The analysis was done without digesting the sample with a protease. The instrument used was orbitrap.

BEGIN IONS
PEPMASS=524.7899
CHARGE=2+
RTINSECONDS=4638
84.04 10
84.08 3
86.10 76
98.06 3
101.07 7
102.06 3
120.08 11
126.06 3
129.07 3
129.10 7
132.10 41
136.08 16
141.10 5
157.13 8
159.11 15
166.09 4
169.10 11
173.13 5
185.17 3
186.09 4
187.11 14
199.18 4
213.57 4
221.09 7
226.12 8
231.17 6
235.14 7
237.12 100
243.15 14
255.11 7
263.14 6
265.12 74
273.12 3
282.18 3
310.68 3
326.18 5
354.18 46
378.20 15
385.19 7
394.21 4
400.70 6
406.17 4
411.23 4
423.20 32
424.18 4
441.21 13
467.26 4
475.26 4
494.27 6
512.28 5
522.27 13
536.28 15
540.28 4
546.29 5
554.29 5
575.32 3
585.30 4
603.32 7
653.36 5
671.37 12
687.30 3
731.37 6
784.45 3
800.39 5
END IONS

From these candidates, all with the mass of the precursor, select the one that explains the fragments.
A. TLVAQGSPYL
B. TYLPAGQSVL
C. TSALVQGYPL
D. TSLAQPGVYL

B fits best.

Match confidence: high
Marked peaks: 237.12 [a2], 86.10 [imm L/I], 265.12 [b2], 354.18 [PAGQ internal], 132.10 [y1], 136.08 [imm Y], 159.11 [SV-28 internal], 378.20 [b3], 187.11 [SV internal], 441.21 [PAGQS internal], 671.37 [y7], 169.10 [PA internal], 84.04 [imm Q-17], 226.12 [PAG internal], 255.11 [GQS-18 internal], 603.32 [b6], 101.07 [imm Q], 731.37 [b7], 231.17 [y2], 800.39 [b8-18], 546.29 [b5], 141.10 [PA-28 internal], 653.36 [y7-18], 540.28 [PAGQSV internal], 585.30 [b6-18], 475.26 [b4], 186.09 [GQ internal], 575.32 [a6], 273.12 [GQS internal], 282.18 [LPA internal], 129.07 [AG internal], 784.45 [y8]